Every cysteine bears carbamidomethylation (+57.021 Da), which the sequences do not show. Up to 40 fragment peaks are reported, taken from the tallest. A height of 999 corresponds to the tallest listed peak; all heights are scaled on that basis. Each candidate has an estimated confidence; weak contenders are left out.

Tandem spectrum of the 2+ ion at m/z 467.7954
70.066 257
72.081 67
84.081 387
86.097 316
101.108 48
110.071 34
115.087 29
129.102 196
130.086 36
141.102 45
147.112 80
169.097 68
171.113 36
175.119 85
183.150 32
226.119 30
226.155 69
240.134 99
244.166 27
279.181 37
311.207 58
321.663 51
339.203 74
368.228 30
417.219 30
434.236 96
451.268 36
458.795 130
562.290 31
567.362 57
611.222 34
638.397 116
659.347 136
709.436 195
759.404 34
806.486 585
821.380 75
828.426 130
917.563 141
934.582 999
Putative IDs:
* KPAAVPPVR (99%)
Modifications: none; Molecular formula: C43H75N13O10; Precursor mass error: +0.3 ppm; Intensity explained: 63%; Bond coverage: 5 of 8; Observed mass: 933.576 Da; Order taken from the database: V5-V8
Ions assigned: y1+ 175.12, y5+ 567.36, y6+ 638.40, y7+ 709.44, y8+ 806.49, b2+ 226.16, b4+ 368.23, y4-NH3+ 451.27, b3-H2O+ 279.18, a1+ 101.11, precursor+ 934.58, internal PAA 240.13, internal PAAV 339.20, imm P 70.07, imm V 72.08, imm K-NH3 84.08

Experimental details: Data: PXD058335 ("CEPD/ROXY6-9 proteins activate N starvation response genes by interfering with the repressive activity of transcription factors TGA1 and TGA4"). The material is from Arabidopsis thaliana. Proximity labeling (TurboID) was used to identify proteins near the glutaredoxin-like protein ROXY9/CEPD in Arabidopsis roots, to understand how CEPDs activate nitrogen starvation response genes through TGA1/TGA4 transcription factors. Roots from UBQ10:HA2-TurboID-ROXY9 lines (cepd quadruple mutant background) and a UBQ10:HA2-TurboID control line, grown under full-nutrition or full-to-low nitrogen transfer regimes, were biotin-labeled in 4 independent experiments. Experimental condition: strain: Col-0; material: root; treatment: biotin 150 µM, 1 h; extract: streptavidin pull-down of biotinylated proteins. The proteins were cleaved with trypsin. Data were collected on Q Exactive HF. Fragment peaks have been charge-reduced to 1+ wherever their charge could be determined.